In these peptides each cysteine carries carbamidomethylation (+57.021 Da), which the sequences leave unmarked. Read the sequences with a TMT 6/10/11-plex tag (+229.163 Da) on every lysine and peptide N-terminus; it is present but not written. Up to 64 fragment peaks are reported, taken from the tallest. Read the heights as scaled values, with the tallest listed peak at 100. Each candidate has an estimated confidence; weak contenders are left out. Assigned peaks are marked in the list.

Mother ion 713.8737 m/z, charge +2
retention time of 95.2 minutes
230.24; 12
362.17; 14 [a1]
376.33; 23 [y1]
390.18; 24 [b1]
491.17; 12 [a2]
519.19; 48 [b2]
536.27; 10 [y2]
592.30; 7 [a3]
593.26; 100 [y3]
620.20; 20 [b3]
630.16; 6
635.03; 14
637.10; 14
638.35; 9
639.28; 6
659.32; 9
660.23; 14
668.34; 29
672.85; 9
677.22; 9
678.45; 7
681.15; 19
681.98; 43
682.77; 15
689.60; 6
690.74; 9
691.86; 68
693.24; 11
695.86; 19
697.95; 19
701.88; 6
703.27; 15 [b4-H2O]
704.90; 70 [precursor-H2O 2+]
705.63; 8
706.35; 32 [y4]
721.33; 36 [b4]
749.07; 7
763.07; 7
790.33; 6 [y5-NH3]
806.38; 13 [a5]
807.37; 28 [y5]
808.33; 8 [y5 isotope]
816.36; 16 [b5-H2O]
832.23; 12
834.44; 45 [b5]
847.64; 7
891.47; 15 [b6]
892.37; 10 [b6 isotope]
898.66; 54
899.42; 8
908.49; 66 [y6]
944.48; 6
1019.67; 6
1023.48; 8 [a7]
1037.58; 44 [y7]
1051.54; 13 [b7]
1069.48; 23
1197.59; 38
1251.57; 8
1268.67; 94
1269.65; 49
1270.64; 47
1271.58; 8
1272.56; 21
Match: CETTIGCK
Chance of being right: 99%
Modifications: only the fixed ones; Calculated monoisotopic mass: 1425.7362 Da; Intensity explained: 47%; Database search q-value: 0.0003; Source protein: Glycerol-3-phosphate dehydrogenase [NAD(+)], cytoplasmic (Gpd1, O35077); Protein's organism: Rattus norvegicus; Measured neutral mass: 1425.733 Da

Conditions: Sampled organism(s): Rattus norvegicus. Sample conditions: strain: Han Wistar (RjHan:WI); time: 12 weeks on diet; diet: CDAA and CSAA animals mixed in one TMT plex. enzyme=trypsin. Setup: Orbitrap Fusion Lumos, CID. Low-resolution MS/MS; allow 0.5 m/z on fragment masses.